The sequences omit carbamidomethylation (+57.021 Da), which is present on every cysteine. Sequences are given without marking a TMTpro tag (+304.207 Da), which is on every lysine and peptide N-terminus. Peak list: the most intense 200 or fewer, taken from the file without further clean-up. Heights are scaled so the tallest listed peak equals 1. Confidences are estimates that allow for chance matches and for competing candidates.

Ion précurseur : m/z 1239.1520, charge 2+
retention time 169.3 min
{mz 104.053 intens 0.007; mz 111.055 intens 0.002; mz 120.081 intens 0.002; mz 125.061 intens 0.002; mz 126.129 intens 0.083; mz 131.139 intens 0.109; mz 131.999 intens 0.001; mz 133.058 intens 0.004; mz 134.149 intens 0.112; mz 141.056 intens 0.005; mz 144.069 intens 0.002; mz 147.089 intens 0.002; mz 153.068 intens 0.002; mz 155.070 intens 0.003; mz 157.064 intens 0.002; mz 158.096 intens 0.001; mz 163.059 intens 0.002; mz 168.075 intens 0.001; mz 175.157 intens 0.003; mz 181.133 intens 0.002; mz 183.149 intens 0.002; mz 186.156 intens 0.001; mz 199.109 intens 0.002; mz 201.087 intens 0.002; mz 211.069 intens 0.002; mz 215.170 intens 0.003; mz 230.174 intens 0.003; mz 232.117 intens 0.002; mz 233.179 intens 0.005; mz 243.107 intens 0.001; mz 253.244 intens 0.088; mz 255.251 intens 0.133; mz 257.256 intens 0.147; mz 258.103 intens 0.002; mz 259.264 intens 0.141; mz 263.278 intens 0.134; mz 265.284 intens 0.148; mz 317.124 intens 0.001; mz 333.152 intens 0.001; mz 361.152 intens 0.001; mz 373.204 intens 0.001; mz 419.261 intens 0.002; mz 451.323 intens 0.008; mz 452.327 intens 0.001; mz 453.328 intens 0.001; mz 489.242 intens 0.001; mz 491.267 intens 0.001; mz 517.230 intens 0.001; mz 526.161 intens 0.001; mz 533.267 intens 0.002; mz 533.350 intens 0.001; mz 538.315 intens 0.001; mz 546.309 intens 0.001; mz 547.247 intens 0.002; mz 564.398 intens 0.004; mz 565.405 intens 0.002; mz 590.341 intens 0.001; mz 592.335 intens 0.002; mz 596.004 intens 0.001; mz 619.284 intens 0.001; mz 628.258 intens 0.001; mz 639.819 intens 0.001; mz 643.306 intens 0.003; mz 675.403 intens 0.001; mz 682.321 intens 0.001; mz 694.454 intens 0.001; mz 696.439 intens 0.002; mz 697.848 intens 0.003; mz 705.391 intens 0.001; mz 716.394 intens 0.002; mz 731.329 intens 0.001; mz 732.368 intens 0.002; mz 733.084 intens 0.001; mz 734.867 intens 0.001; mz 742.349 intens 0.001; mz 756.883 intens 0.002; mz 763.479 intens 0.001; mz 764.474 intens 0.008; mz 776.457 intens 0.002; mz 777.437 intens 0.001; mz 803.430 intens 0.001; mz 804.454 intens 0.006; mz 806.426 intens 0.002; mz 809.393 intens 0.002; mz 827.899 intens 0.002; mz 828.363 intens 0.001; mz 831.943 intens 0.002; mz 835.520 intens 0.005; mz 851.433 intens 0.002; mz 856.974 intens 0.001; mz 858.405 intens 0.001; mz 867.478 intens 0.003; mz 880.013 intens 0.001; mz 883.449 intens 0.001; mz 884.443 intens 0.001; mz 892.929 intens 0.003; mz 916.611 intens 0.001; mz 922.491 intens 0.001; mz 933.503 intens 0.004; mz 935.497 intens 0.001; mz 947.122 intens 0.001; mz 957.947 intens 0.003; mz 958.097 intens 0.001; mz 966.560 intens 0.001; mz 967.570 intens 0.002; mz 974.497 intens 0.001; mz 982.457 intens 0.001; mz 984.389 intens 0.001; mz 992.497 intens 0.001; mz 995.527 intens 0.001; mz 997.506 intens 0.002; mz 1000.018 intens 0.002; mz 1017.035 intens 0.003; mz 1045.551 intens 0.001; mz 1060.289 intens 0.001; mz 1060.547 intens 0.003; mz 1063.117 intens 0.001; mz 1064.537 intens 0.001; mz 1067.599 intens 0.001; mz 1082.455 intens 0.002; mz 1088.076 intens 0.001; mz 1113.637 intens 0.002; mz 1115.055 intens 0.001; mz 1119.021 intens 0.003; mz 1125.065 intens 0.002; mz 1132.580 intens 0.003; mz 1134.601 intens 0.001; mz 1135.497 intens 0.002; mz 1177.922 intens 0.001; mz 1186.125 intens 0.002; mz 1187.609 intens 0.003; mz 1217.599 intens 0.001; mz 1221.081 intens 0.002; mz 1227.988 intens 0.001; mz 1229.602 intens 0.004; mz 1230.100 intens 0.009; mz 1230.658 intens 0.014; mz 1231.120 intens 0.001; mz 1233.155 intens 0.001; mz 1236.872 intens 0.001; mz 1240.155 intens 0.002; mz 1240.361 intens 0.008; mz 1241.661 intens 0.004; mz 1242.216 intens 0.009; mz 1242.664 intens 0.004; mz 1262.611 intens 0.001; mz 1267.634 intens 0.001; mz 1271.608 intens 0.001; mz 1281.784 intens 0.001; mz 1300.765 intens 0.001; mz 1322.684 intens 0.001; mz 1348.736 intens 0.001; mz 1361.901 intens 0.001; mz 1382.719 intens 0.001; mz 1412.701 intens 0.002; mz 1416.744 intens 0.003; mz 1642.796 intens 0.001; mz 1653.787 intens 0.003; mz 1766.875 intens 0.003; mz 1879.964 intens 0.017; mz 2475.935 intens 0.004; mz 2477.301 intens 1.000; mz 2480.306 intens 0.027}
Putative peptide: NATNVEQAFMTMAAEIK (prob. 60%); or other (prob. 40%)
Neutral mass: 2476.289 Da
Ions assigned: 451.323 (y1), 564.398 (y2), 764.474 (y4), 835.520 (y5), 966.560 (y6), 1067.599 (y7), 1416.744 (y10), 419.261 (b1), 705.391 (b4), 804.454 (b5), 933.503 (b6), 1132.580 (b8), 1642.796 (b12), 1262.611 (b9-NH3), 1766.875 (b14-H2O), 776.457 (a5), 1230.658 (prec-NH3 2+), 2477.301 (prec), 104.053 (imm. M), 120.081 (imm. F), 126.129 (tag reporter), 131.139 (tag reporter), 134.149 (tag reporter), 452.327 (y1 iso1), 453.328 (y1 iso2), 565.405 (y2 iso1)

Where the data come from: The sample was taken from Cricetulus griseus. The protease used was trypsin. The measurements were made on timsTOF Pro.